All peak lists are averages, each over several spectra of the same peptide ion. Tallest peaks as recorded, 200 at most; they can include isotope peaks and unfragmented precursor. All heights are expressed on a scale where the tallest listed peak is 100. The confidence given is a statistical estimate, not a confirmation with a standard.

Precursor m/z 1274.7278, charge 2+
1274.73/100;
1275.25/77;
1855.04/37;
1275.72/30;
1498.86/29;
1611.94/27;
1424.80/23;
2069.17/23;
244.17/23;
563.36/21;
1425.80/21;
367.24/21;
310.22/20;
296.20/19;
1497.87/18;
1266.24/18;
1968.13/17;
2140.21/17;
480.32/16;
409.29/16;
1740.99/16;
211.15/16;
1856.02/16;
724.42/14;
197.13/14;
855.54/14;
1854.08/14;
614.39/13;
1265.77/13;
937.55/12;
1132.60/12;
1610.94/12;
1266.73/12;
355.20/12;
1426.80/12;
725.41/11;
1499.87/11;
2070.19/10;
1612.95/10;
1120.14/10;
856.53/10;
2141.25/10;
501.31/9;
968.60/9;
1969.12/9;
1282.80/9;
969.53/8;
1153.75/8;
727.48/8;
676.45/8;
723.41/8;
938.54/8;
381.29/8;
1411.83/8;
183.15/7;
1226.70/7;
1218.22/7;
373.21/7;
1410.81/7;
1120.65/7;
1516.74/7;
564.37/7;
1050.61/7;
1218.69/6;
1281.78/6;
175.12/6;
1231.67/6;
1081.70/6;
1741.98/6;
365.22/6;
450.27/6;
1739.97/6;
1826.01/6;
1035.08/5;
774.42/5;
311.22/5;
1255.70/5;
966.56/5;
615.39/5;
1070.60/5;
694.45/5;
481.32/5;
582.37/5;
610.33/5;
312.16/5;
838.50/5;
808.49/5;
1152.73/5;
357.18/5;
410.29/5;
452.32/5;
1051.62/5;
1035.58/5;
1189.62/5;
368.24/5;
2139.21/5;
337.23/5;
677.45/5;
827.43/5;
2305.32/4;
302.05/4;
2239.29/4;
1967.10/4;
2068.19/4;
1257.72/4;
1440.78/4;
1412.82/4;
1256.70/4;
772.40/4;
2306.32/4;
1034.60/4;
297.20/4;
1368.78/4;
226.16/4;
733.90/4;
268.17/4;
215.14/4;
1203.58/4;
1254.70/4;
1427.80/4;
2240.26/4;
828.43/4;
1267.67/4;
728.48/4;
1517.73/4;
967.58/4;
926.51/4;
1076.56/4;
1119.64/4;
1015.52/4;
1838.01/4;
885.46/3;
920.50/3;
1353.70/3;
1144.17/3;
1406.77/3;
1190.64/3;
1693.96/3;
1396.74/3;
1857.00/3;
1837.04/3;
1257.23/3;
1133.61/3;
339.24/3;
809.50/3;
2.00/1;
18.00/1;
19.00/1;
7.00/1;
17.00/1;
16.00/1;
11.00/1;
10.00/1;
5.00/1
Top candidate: LPVVATLN(+0.98)ELSEEALIQILKEPK
How sure: confident
Bond coverage: 21 of 22 | From protein: ATP-dependent Clp protease ATP-binding subunit ClpX (clpX, P0A6H1) | Position in protein: 308-330 | Residues whose order the peaks leave open: P22-K23
Labelled peaks: a2 = 183.15, internal PV = 197.13, b2 = 211.15, internal TL = 215.14, y2-H2O = 226.16, y2 = 244.17, internal PVV = 296.20, internal PVV 13C = 297.20, b3 = 310.22, b3 13C = 311.22, y3-H2O = 355.20, internal PVVA = 367.24, internal PVVA 13C = 368.24, y3 = 373.21, a4 = 381.29, b4 = 409.29, b4 13C = 410.29, a5 = 452.32, b5 = 480.32, b5 13C = 481.32, y4 = 501.31, b6-H2O = 563.36, b6-H2O 13C = 564.37, y5 = 614.39, y5 13C = 615.39, b7-H2O = 676.45, b7-H2O 13C = 677.45, b7 = 694.45, y6 = 727.48, y6 13C = 728.48, y7-NH3 = 838.50, y7 = 855.54, y7 13C = 856.53, b9-H2O = 920.50, y8 = 968.60, b10-NH3 = 1034.60, b10-NH3 13C = 1035.58, y19(2+) = 1070.60, y9 = 1081.70, y20(2+) = 1120.14, y20(2+) 13C = 1120.65, b21-H2O(2+) = 1144.17, y10 = 1152.73, y22(2+) = 1218.22, precursor-NH3(2+) = 1266.24, precursor-NH3(2+) 13C = 1266.73, b12 = 1267.67, precursor(2+) = 1274.73, precursor(2+) 13C = 1275.25, y11 = 1281.78, b13 = 1396.74, y12 = 1410.81, y12 13C = 1411.83, y12 13C2 = 1412.82, y13 = 1497.87, y13 13C = 1498.86, y13 13C2 = 1499.87, y14 = 1610.94, b16 = 1693.96, y15 = 1739.97, y16-H2O = 1837.04, y16-NH3 = 1838.01, y16 = 1855.04, y16 13C = 1856.02, y16 13C2 = 1857.00, y17 = 1968.13, y17 13C = 1969.12, y18 = 2069.17, y18 13C = 2070.19, y19 = 2140.21, y19 13C = 2141.25, y20 = 2239.29, y20 13C = 2240.26, b21 = 2305.32, b21 13C = 2306.32

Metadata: organism=Escherichia coli. Fragmentation type: HCD.